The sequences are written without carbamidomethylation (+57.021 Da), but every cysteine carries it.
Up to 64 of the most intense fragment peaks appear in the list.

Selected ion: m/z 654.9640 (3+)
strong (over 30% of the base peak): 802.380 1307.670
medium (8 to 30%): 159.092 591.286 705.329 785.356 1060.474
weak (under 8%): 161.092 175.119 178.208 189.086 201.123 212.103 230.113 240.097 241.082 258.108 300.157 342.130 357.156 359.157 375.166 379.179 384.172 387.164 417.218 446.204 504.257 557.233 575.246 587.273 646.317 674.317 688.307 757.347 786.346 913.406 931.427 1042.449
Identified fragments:
802.380: y7
705.329: y6
785.356: y7-NH3
591.286: y5
1060.474: y9
159.092: immonium W
931.427: y8
575.246: b5
230.113: internal TQ
387.164: internal WAE
504.257: y4
557.233: b5-H2O
212.103: internal PN
357.156: b3-H2O
161.092: a2
359.157: internal TQE
175.119: y1
674.317: b6
446.204: b4
688.307: y6-NH3
913.406: y8-H2O
375.166: b3
1042.449: y9-H2O
757.347: b7-H2O
417.218: y3
189.086: b2
786.346: y14-NH3++
240.097: internal QE-H2O
300.157: internal AEV
201.123: internal VT
646.317: a6
258.108: internal QE
Interpretation: TSWAEVTQEEPNSSNQR (confident, 99%)
Modified residues: none
Molecular formula: C80H123N25O33
Error: -0.7 ppm
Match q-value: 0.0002
Source protein: Protein PRRC2C-like (LOC113493000, A0A7E5VE28)
Species: Trichoplusia ni
Measured neutral mass: 1961.870 Da
Order not fixed by the main ion series: T1-S2, T7-Q8, N15-Q16

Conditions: Species in the dataset: Spodoptera frugiperda and Trichoplusia ni. Recorded for this sample: strain: High Five; material: cells; extract: tryptic peptides, high pH reversed-phase prefractionated; method: MaxQuant Andromeda peak list, HCD FTMS. Proteins were digested with trypsin. The software merged each recognised isotope cluster into one peak at charge 1.